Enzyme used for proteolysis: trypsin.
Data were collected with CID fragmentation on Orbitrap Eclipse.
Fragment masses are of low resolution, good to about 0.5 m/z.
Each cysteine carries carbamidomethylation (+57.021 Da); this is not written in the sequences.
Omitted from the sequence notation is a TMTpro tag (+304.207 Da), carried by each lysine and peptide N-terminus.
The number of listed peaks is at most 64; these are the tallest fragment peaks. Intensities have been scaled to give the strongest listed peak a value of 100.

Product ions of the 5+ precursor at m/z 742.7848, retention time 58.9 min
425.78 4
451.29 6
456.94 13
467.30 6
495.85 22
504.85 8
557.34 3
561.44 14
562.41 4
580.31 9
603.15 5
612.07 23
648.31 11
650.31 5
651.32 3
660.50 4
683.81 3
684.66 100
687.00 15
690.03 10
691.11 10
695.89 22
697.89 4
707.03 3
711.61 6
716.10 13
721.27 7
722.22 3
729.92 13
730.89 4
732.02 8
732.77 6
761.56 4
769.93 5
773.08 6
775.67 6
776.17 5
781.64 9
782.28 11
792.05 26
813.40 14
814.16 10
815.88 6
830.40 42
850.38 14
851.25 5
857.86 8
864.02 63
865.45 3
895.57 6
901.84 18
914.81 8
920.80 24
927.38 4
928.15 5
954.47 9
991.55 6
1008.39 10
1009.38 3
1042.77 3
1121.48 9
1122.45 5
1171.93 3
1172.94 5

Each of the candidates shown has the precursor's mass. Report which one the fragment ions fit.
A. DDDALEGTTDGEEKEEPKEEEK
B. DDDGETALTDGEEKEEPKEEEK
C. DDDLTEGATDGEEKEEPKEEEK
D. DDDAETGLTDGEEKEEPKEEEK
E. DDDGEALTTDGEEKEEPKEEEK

Candidate D.

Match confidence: 99%
Annotated peaks: 684.66 = y6^2+ | 864.02 = y14^3+ | 830.40 = y13^3+ | 792.05 = y12^3+ | 920.80 = y16^3+ | 901.84 = y15^3+ | 850.38 = b5 | 561.44 = b8^2+ | 813.40 = y8^2+ | 1008.39 = b7 | 1121.48 = b8 | 580.31 = y2 | 954.47 = y17^3+ | 504.85 = b7^2+ | 721.27 = b4 | 451.29 = y1 | 851.25 = b5 M+1 | 1122.45 = b8 M+1 | 650.31 = b3 | 697.89 = b11^2+ | 722.22 = b4 M+1 | 1009.38 = b7 M+1